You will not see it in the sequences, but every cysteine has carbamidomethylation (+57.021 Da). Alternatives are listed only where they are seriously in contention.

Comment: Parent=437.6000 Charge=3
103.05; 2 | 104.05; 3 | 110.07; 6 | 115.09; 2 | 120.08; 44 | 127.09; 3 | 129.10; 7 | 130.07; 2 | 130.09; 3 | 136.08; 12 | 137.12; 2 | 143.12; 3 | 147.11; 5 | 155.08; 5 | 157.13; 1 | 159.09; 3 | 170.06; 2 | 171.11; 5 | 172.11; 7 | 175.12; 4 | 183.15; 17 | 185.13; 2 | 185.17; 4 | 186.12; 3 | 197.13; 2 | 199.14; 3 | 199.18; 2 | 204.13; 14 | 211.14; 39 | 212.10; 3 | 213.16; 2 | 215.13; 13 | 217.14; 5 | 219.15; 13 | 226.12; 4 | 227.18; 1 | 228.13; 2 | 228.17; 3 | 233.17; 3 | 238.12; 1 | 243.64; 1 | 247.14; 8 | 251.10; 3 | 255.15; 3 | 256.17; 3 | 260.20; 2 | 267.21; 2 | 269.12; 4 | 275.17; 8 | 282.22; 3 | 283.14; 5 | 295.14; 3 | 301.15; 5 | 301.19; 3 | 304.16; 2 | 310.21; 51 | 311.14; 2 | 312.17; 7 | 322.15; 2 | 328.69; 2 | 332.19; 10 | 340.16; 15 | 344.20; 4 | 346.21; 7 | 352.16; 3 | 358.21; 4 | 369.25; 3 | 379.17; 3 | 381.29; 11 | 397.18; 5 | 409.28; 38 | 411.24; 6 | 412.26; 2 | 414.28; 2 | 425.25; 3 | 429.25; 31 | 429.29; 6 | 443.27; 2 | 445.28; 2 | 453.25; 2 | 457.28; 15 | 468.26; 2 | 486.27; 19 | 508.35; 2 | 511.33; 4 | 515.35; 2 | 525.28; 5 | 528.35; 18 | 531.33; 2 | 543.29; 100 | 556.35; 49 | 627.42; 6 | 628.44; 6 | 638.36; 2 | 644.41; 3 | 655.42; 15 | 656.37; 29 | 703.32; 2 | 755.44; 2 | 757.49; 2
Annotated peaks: 120.08 (imm. F); 127.09 (int GP-CO); 129.10 (y1-H2O); 130.09 (y1-NH3); 143.12 (int LG-CO); 147.11 (y1); 155.08 (int GP); 171.11 (int LG); 183.15 (a2); 185.17 (int LV-CO); 186.12 (y2-H2O); 199.14 (int VV); 204.13 (y2); 211.14 (b2); 212.10 (int GGP); 213.16 (int LV); 215.13 (y5^2); 219.15 (int VF-CO); 226.12 (int PGA); 228.13 (int LGG); 243.64 (y6^2); 247.14 (int VF); 269.12 (int GGPG); 275.17 (y3); 282.22 (a3); 283.14 (int GPGA); 310.21 (b3); 328.69 (y8^2); 332.19 (y4); 346.21 (int VVF); 381.29 (a4); 409.28 (b4); 429.25 (y5); 445.28 (int VVFV); 486.27 (y6); 528.35 (a5); 543.29 (y7); 556.35 (b5); 627.42 (a6); 655.42 (b6); 656.37 (y8); 755.44 (y9)
Match: PLVVFVLGGPGAGK
Conf.: 99%
Not ruled out: none
Mods: none | Chemical formula: C63H103N15O15 | Error: +1.8 ppm | Cleavages seen: 12 of 13 | Protein's organism: Homo sapiens | Measured neutral mass: 1309.778 Da | Residues the ladder does not order: P1-L2

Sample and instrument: Taxon: Homo sapiens. Sample conditions: strain: HEK293; material: cells; method: SILAC labelling; fraction: 14. The protein sample was treated with trypsin for digestion. The experiment used HCD for fragmentation.